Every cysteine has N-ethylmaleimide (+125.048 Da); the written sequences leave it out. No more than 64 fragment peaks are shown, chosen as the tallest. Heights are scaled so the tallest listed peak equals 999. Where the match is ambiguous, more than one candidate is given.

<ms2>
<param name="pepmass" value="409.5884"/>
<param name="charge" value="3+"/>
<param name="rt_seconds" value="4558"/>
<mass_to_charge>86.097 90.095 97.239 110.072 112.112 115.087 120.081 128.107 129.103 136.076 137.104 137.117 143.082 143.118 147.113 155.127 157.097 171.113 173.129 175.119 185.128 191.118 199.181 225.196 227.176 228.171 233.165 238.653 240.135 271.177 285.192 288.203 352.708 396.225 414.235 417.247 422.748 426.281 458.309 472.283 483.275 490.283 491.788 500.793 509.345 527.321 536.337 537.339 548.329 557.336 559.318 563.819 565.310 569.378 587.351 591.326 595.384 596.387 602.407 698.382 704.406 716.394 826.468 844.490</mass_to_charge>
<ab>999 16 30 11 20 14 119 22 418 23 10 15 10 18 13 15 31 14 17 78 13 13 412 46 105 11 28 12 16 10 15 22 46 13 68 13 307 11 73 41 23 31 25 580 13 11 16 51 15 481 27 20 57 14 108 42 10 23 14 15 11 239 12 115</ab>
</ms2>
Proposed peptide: ILGVKEEGLLR (confident, 99%)
Chemical formula: C55H99N15O16
Precursor error: +3.2 ppm
Neutral mass: 1225.743 Da
Order not shown by the fragments: none
Peak annotations: imm. L/I = 86.097, int(GV-28) = 129.103, int(LG-28) = 143.118, int(GV) = 157.097, int(LG) = 171.113, y(1) = 175.119, a(2) = 199.181, b(2) = 227.176, int(VK) = 228.171, y(2)-17 = 271.177, int(GVK) = 285.192, y(2) = 288.203, y(7)-17^2 = 414.235, y(7)^2 = 422.748, y(4) = 458.309, y(8)^2 = 472.283, y(9)-18^2 = 491.788, y(9)^2 = 500.793, y(10)-18^2 = 548.329, y(10)^2 = 557.336, y(5) = 587.351, y(6)-18 = 698.382, y(6) = 716.394, b(8) = 826.468, y(7) = 844.490

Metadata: The sample analysed here came from Drosophila melanogaster. Sample details: strain: S2R+; material: cells; silac mix: Hakai knockdown (heavy) vs lacZ control knockdown (light), forward. The digesting enzyme was trypsin. Setup: Q Exactive Plus, HCD.